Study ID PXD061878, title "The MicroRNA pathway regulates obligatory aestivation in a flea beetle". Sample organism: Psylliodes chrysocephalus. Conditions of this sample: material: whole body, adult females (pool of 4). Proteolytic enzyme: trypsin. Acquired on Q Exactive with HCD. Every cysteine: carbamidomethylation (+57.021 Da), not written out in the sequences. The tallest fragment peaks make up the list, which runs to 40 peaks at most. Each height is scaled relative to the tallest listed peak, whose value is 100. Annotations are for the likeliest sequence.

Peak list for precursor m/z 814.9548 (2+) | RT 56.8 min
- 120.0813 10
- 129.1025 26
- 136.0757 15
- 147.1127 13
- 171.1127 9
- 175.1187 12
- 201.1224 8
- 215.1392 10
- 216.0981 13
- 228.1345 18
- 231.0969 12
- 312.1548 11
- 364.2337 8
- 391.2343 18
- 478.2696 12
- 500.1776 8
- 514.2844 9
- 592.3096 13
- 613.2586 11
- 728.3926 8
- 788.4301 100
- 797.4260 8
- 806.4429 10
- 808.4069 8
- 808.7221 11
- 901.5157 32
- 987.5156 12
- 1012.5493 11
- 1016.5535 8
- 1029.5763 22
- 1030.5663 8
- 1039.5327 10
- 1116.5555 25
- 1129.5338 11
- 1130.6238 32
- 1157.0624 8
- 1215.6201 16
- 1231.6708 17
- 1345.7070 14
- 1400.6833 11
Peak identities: [(147.1127, "y1 +K"), (391.2343, "y3 +PF"), (478.2696, "y4 +S"), (592.3096, "y5 +N"), (788.4301, "y7 +PV"), (901.5157, "y8 +L"), (1029.5763, "y9 +Q"), (1130.6238, "y10 +T"), (1231.6708, "y11 +T"), (1345.7070, "y12 +N"), (171.1127, "b2 +LG"), (728.3926, "b7"), (129.1025, "y1-H2O"), (1012.5493, "y9-NH3"), (806.4429, "prec-NH3^2"), (216.0981, "internal NT"), (228.1345, "internal IN"), (120.0813, "immonium F")]
Best match: LGINTTQLPVNSPFK (99%)
PTMs: none; Elemental formula: C74H121N19O22; Share of listed intensity explained: 61%; Cleavages seen: 11 of 14; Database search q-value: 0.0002; Source protein: Catalase (PSYICH_LOCUS2720, A0A9P0CP26); Residues whose order the peaks leave open: L1-G2, P9-V10, P13-F14